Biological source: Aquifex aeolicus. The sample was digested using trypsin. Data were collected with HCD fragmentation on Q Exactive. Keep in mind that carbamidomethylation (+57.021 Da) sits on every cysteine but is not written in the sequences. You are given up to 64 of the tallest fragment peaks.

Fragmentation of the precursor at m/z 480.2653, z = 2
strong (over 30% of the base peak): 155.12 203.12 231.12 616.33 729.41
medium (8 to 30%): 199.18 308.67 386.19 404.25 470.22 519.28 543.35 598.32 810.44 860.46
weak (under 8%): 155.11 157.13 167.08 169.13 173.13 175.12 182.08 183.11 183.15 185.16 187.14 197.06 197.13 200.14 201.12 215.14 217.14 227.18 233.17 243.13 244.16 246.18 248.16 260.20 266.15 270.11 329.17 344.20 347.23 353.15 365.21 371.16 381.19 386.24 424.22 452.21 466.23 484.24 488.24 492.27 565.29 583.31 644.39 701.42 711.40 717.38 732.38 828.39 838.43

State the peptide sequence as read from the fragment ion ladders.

The uncharged mass of the precursor at m/z 480.2653 (2+) is 958.516 Da.

y series from the C-terminal end, starting value H2O + H+ (19.018):
y2 246.18: +227.16 = a gap that could be K + V
y3 347.23: +101.05 = T
y4 404.25: +57.02 = G
y5 519.28: +115.03 = D
y6 616.33: +97.05 = P
y7 729.41: +113.08 = L/I
y8 860.46: +131.05 = M
Subtract the last y ion from the whole peptide (MH+): 99.06 = V

b ladder from the N-terminus, baseline proton = 1.007:
b2 231.12: +230.11 = a gap that could be M + V
b3 344.20: +113.08 = L/I

These singly charged ions give only part of the sequence: VMLPDGT[gap 227.16]. L is written for L/I.

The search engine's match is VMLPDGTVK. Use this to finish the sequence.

VK accounts for the 227.16 gap (calc. 227.163).
Calculated mass 958.516 Da; observed 958.516 Da.

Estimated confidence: high
Marked peaks: 173.13 internal TV-CO, 183.11 internal TV-H2O, 201.12 internal TV, 203.12 a2, 231.12 b2, 246.18 y2, 270.11 internal PDG, 308.67 y6++, 344.20 b3, 347.23 y3, 365.21 y7++, 371.16 internal PDGT, 386.24 y4-H2O, 404.25 y4, 470.22 internal PDGTV, 519.28 y5, 598.32 y6-H2O, 616.33 y6, 711.40 y7-H2O, 729.41 y7, 860.46 y8